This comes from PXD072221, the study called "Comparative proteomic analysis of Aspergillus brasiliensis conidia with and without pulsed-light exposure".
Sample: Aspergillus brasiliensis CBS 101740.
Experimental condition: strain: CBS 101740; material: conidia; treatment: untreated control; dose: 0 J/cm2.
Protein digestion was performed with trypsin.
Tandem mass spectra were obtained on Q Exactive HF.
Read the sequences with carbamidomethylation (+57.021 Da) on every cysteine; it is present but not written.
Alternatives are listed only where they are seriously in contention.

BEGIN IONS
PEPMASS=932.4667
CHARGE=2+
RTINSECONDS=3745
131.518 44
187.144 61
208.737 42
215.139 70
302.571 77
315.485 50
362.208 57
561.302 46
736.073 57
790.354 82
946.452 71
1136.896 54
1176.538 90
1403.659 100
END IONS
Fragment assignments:
790.354 → y8
946.452 → y10
1176.538 → y12
1403.659 → y15
215.139 → b2
362.208 → b3
187.144 → a2
Possible sequences: {"TLFVGGITEGVGGDEGVEK": "high"}
Molecular formula: C81H130N20O30 | Error: -3.9 ppm | Bond coverage: 6 of 18 | Source protein: PWI domain-containing protein (ASPBRDRAFT_152480, A0A1L9UJF4) | Species: Aspergillus brasiliensis | Observed mass: 1862.919 Da | Order taken from the database: T1-L2, G5-I7, T8-E9, G10-V11, G12-K19